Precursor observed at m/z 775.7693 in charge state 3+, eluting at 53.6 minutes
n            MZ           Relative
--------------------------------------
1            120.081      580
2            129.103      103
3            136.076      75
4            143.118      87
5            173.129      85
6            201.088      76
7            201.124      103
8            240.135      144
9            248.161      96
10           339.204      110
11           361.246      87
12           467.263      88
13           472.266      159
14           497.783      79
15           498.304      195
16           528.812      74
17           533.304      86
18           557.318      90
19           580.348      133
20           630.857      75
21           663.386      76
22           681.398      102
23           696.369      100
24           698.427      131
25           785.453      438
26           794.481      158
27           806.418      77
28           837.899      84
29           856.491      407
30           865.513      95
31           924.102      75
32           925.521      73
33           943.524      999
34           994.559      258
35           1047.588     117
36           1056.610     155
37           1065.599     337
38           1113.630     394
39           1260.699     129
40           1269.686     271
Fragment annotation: y2 = 248.161, y3 = 361.246, y4 = 498.304, y6 = 698.427, y7 = 785.453, y8 = 856.491, y9 = 943.524, y9(2+) = 472.266, y10 = 1056.610, y10(2+) = 528.812, y11 = 1113.630, y11(2+) = 557.318, y12 = 1260.699, y12(2+) = 630.857, b2 = 240.135, b3 = 339.204, b4 = 467.263, b5 = 580.348, b6 = 681.398, b7 = 794.481, b8 = 865.513, b9 = 994.559, b9(2+) = 497.783, b10 = 1065.599, b10(2+) = 533.304, b12 = 1269.686, y1-18 = 129.103, y9-18 = 925.521, b6-18 = 663.386, b10-18 = 1047.588, internal IS-28 = 173.129, internal AE = 201.088, internal IS = 201.124, imm(F) = 120.081
Plausible peptides: {"(-17.03)-QKVQLTIAEAFGISASSLHLTK": "secure"}
Error: +5.2 ppm | Explained intensity: 93% | Stretches of unproven order: Q1-K2, S17-L18, T21-K22

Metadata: In terms of species, the sample is from Homo sapiens. Digested with trypsin. Which fragmentation method? HCD.